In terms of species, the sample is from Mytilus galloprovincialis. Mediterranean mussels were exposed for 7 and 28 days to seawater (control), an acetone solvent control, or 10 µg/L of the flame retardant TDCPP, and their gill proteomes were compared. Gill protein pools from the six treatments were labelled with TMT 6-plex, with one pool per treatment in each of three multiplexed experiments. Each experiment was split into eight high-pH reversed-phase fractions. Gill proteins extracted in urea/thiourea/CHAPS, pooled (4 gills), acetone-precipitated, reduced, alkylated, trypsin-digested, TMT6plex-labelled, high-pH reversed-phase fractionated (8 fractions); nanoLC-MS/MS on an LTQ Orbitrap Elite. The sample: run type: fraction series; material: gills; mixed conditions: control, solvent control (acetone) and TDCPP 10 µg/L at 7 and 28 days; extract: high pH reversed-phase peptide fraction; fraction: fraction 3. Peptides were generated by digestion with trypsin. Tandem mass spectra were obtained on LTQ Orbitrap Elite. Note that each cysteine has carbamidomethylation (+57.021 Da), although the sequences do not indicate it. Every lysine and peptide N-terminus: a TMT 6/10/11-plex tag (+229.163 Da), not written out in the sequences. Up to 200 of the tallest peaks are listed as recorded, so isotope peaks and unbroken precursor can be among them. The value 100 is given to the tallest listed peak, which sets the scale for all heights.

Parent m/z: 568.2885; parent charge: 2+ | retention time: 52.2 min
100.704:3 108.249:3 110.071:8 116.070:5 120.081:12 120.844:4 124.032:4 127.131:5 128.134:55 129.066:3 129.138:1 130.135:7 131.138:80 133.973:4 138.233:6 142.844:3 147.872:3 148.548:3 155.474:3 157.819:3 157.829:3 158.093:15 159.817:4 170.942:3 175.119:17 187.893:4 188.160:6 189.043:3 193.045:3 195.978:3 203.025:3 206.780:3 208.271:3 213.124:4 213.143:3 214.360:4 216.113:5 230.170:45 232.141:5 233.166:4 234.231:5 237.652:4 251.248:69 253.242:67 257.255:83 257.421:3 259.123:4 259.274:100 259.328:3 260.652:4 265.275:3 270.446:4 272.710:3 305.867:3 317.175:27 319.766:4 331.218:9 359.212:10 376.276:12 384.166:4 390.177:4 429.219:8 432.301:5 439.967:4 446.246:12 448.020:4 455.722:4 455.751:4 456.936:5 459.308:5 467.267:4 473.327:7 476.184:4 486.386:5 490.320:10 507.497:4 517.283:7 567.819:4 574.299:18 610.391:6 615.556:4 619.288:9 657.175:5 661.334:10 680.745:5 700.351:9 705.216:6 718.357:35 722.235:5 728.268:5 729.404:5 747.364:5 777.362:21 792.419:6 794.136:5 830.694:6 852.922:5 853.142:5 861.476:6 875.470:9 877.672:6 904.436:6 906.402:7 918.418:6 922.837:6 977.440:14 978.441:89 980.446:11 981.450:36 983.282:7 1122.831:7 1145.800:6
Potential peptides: {"EASGSGWGR": "98%"}
Calculated monoisotopic mass: 1134.5621 Da
Mass error: +0.3 ppm
Share of listed intensity explained: 29%
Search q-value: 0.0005
Protein's organism: Mytilus galloprovincialis
Observed mass: 1134.562 Da
Matched peaks: 175.119 y1 +R, 232.141 y2 +G, 619.288 y6, 777.362 y8 +AS, 359.212 b1 +E, 517.283 b3 +AS, 574.299 b4 +G, 661.334 b5 +S, 718.357 b6 +G, 904.436 b7 +W, 158.093 y1-NH3, 700.351 b6-H2O, 331.218 a1, 230.170 cleaved tag, 127.131 reporter ion, 128.134 reporter ion, 129.138 reporter ion, 130.135 reporter ion, 131.138 reporter ion